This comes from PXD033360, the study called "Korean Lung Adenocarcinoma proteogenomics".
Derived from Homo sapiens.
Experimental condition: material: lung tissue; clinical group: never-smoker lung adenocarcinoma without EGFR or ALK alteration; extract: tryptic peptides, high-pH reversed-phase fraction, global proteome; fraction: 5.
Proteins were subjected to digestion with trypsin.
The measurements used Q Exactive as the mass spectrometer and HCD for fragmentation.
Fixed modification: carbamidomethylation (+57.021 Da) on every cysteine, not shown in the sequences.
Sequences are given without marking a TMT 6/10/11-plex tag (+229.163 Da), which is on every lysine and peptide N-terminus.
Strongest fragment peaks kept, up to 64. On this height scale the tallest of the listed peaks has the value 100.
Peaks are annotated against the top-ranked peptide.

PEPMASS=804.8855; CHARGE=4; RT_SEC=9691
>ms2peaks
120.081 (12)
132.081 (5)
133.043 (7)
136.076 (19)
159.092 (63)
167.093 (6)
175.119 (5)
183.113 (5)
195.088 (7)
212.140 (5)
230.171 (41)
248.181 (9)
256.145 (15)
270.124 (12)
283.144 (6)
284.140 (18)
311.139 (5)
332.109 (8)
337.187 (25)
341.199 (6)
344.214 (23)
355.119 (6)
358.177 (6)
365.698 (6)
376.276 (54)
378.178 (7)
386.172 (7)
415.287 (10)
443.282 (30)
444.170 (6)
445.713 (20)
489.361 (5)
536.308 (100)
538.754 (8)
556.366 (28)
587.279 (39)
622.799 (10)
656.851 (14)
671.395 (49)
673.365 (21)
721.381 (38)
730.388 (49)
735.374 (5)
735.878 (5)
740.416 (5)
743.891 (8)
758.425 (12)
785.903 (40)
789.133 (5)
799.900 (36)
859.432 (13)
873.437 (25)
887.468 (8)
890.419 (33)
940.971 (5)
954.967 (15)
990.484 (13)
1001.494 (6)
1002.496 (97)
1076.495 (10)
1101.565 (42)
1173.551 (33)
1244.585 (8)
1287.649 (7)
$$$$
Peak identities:
376.276,y1 +K
536.308,y2 +C
673.365,y3 +H
337.187,y3(2+)
730.388,y4 +G
365.698,y4(2+)
890.419,y5 +C
445.713,y5(2+)
1076.495,y6 +W
538.754,y6(2+)
1173.551,y7 +P
587.279,y7(2+)
1244.585,y8 +A
622.799,y8(2+)
344.214,b1 +N
443.282,b2 +V
556.366,b3 +L
671.395,b4 +D
758.425,b5 +S
887.468,b6 +E
1002.496,b7 +D
1101.565,b8 +V
1287.649,b9 +W
740.416,b5-H2O
415.287,a2
167.093,GH-CO internal
195.088,GH internal
256.145,PW-CO internal
283.144,FY-CO internal
284.140,PW internal
311.139,FY internal
332.109,DSE internal
355.119,CGH internal
444.170,PWC internal
120.081,imm(F)
133.043,imm(C(cam))
136.076,imm(Y)
159.092,imm(W)
230.171,cleaved tag
Possible identities:
1) NVLDSEDVWM[Oxidation]VEFYAPWCGHCK, very likely
Modifications: oxidation on M10
Theoretical neutral mass: 3215.4920 Da
Mass error: +6.5 ppm
Backbone bonds with an ion: 17 of 21
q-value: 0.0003
Protein match: Protein disulfide-isomerase A6 (PDIA6, Q15084)
Position in protein: 173-194
Order not shown by the fragments: M10-Y14